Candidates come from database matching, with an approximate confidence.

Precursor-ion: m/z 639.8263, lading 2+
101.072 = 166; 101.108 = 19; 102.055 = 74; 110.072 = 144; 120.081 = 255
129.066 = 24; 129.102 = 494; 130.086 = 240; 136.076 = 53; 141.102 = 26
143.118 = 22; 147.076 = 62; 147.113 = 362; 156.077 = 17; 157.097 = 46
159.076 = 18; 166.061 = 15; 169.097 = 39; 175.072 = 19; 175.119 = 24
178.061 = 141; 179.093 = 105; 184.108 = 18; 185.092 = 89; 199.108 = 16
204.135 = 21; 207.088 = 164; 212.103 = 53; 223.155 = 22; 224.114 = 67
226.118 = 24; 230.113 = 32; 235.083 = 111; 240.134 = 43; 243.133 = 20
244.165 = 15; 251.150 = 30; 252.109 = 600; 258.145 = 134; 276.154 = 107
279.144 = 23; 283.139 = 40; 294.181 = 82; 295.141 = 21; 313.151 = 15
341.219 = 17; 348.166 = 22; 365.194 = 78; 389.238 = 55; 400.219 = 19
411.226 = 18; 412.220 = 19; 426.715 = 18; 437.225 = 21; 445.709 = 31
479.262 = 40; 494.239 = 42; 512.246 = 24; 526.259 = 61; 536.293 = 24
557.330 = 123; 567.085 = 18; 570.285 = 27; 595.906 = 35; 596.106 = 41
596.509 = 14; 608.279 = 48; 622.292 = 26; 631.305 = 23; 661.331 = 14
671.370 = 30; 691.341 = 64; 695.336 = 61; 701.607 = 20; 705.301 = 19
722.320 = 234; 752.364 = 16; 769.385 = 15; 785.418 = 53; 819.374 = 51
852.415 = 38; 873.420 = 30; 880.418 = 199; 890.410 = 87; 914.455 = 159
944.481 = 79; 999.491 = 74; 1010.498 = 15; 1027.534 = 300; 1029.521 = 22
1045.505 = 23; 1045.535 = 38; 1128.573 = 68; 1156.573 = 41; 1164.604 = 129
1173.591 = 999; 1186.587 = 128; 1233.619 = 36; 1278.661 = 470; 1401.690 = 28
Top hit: (cam)-GHLENNPALEK
ID confidence: 55%
Other candidates: GH(cam)LENNPALEK (prob. 30%)
These differ only in where the modification sits.
Source protein: Large ribosomal subunit protein uL10 (Rplp0, P14869)
Location: 67-77
Taxon: Mus musculus
Annotation (first sequence): 147.113 is y1 +K | 276.154 is y2 +E | 389.238 is y3 +L | 557.330 is y5 +PA | 671.370 is y6 +N | 785.418 is y7 +N | 914.455 is y8 +E | 1027.534 is y9 +L | 1164.604 is y10 +H | 252.109 is b2 +(cam)-GH | 365.194 is b3 +L | 494.239 is b4 +E | 608.279 is b5 +N | 722.320 is b6 +N | 819.374 is b7 +P | 890.410 is b8 +A | 445.709 is b8^2 | 129.102 is y1-H2O | 130.086 is y1-NH3 | 258.145 is y2-H2O | 705.301 is b6-NH3 | 224.114 is a2 | 631.305 is parent-NH3^2 | 283.139 is int NPA | 411.226 is int PALE | 101.108 is Imm-K | 102.055 is Imm-E | 110.072 is Imm-H

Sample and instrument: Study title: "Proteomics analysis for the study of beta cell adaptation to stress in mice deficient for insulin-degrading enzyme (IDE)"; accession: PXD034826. Sample source (organism): Mus musculus. The protease used was trypsin. Instrument used: timsTOF. Multiply charged fragments may be listed at their singly charged m/z, since the data were charge-deconvoluted.